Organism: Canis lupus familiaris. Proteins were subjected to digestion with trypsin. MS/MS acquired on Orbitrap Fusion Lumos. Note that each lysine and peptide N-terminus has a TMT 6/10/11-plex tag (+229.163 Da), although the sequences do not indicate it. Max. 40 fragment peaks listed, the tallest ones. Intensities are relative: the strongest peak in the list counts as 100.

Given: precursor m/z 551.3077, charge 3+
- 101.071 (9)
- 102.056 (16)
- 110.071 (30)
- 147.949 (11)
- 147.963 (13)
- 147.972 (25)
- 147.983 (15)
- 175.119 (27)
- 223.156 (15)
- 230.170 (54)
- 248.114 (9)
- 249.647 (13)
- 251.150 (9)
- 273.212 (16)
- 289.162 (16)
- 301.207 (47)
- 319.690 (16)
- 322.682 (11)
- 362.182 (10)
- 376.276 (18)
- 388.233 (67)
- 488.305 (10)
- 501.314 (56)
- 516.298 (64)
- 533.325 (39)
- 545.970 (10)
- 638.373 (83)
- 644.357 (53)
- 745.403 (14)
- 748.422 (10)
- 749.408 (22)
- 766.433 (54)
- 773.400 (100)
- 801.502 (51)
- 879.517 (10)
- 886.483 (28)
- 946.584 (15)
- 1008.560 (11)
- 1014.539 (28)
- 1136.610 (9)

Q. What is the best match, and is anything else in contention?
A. ASQQEIQHIVNR 0.99

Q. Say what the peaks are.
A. 101.071: Q immonium, 102.056: E immonium, 110.071: H immonium, 175.119: y1, 223.156: internal HI-CO, 230.170: cleaved tag, 251.150: internal HI, 273.212: a1, 289.162: y2, 301.207: b1, 319.690: y5²⁺, 488.305: a3, 501.314: y4, 516.298: b3, 638.373: y5, 644.357: b4, 745.403: a5, 749.408: y6-NH3, 766.433: y6, 773.400: b5, 879.517: y7, 886.483: b6, 1008.560: y8, 1014.539: b7, 1136.610: y9

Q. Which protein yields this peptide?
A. CCR4-NOT transcription complex subunit 1 (CNOT1, A0A8C0LYT3), residues 27 to 38.

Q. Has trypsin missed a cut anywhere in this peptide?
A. Count: 0.

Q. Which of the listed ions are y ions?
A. y1, y2, y4, y5, y6, y7, y8 and y9.

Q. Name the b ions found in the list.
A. b1, b3, b4, b5, b6 and b7.